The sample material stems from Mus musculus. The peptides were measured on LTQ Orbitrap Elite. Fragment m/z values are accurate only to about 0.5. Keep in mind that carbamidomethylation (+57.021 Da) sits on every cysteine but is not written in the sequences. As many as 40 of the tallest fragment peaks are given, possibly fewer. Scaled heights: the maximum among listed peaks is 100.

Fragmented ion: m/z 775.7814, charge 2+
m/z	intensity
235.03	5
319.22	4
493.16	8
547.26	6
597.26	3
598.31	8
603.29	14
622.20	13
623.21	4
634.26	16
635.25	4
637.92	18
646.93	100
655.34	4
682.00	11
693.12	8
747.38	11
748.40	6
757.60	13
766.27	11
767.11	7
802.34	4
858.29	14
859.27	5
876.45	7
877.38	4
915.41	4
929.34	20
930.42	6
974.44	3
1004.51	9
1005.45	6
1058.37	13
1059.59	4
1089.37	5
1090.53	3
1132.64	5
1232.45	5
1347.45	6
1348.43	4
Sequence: (-nh3)-CDPHEATCYDDGK
P(correct): 0.99
PTMs: ammonia loss on the N-terminus
Theoretical neutral mass: 1549.5450 Da
Error: +2.1 ppm
Bond coverage: 8 of 12
Measured neutral mass: 1549.548 Da
Stretches of unproven order: C1-D2, T7-C8, Y9-D10, G12-K13
Fragment ions: 319.22 y3+ | 597.26 y5+ | 858.29 y7+ | 929.34 y8+ | 1058.37 y9+ | 598.31 y10++ | 646.93 y11++ | 493.16 b4+ | 622.20 b5+ | 693.12 b6+ | 1232.45 b10+ | 1347.45 b11+ | 637.92 y11-H2O++ | 766.27 a7+ | 1089.37 a9+ | 623.21 b5+ isotope | 859.27 y7+ isotope | 930.42 y8+ isotope | 1348.43 b11+ isotope